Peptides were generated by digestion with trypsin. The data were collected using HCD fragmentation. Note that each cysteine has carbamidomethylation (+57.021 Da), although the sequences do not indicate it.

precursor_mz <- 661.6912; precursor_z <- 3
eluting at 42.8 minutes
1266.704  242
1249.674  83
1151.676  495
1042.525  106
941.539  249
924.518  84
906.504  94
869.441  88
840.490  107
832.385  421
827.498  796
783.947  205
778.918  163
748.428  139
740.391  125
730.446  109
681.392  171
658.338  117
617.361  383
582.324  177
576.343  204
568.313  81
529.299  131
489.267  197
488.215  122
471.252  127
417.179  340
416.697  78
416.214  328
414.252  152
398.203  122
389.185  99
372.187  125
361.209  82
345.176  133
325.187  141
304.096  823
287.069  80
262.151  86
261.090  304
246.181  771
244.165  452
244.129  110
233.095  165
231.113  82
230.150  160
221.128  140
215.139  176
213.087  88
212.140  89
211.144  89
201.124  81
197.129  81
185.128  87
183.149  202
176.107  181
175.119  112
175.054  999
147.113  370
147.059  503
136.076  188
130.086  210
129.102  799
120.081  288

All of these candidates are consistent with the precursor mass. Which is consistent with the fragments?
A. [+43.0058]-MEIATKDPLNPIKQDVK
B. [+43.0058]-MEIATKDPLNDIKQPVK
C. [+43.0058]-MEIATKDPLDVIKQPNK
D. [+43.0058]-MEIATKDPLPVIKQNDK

Candidate A.

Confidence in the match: very strong, 99%
Labelled peaks:
  129.10 y_1-H2O
  130.09 y_1-NH3
  147.06 a_1
  147.11 y_1
  175.05 b_1
  183.15 int. PL-CO
  185.13 int. IA
  211.14 int. PL
  212.14 int. TK-H2O
  213.09 int. DP
  230.15 int. TK
  244.13 int. KD
  246.18 y_2
  304.10 b_2
  325.19 int. PLN
  345.18 int. TKD
  361.21 y_3
  372.19 int. KQD
  389.19 a_3
  414.25 y_7++
  416.21 int. ATKD
  416.70 b_7++
  417.18 b_3
  471.25 y_4-H2O
  488.22 b_4
  489.27 y_4
  576.34 y_10++
  582.32 int. PIKQD
  617.36 y_5
  681.39 int. PIKQDV
  730.45 y_6
  748.43 y_13++
  783.95 y_14++
  827.50 y_7
  832.39 b_7
  840.49 y_15++
  869.44 b_15++
  924.52 y_8-NH3
  941.54 y_8
  1042.53 b_9
  1151.68 y_10
  1249.67 y_11-NH3
  1266.70 y_11